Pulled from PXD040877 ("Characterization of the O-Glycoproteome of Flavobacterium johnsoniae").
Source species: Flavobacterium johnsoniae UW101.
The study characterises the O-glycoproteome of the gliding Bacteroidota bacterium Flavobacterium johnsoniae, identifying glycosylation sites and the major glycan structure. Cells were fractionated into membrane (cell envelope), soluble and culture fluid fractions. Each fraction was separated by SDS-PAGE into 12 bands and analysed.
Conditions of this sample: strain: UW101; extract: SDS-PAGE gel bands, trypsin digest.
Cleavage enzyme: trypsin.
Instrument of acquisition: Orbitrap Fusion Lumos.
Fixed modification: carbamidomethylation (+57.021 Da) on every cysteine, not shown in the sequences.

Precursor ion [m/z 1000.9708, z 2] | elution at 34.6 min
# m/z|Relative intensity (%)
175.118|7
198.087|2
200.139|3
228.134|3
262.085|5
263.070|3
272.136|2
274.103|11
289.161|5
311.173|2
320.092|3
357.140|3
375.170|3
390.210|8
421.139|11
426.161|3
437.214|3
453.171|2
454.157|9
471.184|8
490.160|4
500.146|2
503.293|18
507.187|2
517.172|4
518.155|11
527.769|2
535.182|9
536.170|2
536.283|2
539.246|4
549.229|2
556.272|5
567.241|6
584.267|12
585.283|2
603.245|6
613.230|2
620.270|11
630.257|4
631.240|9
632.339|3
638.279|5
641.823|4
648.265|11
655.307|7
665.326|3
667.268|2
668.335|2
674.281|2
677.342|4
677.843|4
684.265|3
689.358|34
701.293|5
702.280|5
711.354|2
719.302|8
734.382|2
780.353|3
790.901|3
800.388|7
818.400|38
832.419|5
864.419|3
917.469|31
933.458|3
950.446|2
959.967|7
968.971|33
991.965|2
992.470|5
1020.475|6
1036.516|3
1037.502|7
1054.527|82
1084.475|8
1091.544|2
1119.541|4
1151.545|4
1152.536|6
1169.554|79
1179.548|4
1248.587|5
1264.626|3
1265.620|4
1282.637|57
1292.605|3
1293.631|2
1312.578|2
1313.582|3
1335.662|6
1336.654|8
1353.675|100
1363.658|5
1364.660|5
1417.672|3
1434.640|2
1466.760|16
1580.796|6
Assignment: TGDM(+15.99)NIAIDHVEGELTNR
Confidence: near certain, 99%
PTMs: oxidation on M4
Calculated mass: 1999.9269 Da
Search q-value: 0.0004
Protein: T9SS type A sorting domain-containing protein (Fjoh_3108, A5FF99)
Protein's organism: Flavobacterium johnsoniae
Precursor neutral mass: 1999.927 Da
Peptide ends: one end was not made by the enzyme
Matched peaks: 175.12 = y1, 289.16 = y2, 390.21 = y3, 503.29 = y4, 632.34 = y5, 689.36 = y6, 818.40 = y7, 917.47 = y8, 1054.53 = y9, 527.77 = y9^2, 1169.55 = y10, 585.28 = y10^2, 1282.64 = y11, 641.82 = y11^2, 1353.68 = y12, 677.34 = y12^2, 1466.76 = y13, 1580.80 = y14, 790.90 = y14^2, 864.42 = y15^2, 950.45 = y17^2, 274.10 = b3, 421.14 = b4, 535.18 = b5, 648.27 = b6, 719.30 = b7, 1084.48 = b10, 1312.58 = b12, 272.14 = y2-17, 800.39 = y7-18, 1036.52 = y9-18, 1037.50 = y9-17, 1151.55 = y10-18, 1152.54 = y10-17, 1264.63 = y11-18, 1265.62 = y11-17, 1335.66 = y12-18, 1336.65 = y12-17, 668.34 = y12-18^2, 832.42 = y15-64^2, 357.14 = b4-64, 471.18 = b5-64, 517.17 = b5-18, 518.16 = b5-17, 584.27 = b6-64, 630.26 = b6-18, 631.24 = b6-17, 655.31 = b7-64, 701.29 = b7-18, 702.28 = b7-17, 1020.48 = b10-64, 1119.54 = b11-64, 1248.59 = b12-64, 1434.64 = b14-64, 507.19 = a5, 620.27 = a6, 968.97 = precursor-64^2, 991.97 = precursor-18^2, 200.14 = internal-NI-28, 228.13 = internal-NI, 262.09 = internal-M(+15.99)N, 263.07 = internal-DM(+15.99), 320.09 = internal-GDM(+15.99), 375.17 = internal-M(+15.99)NI, 437.21 = internal-AIDH, 677.84 = y12^2+i, 992.47 = precursor-18^2+i, 1313.58 = b12+i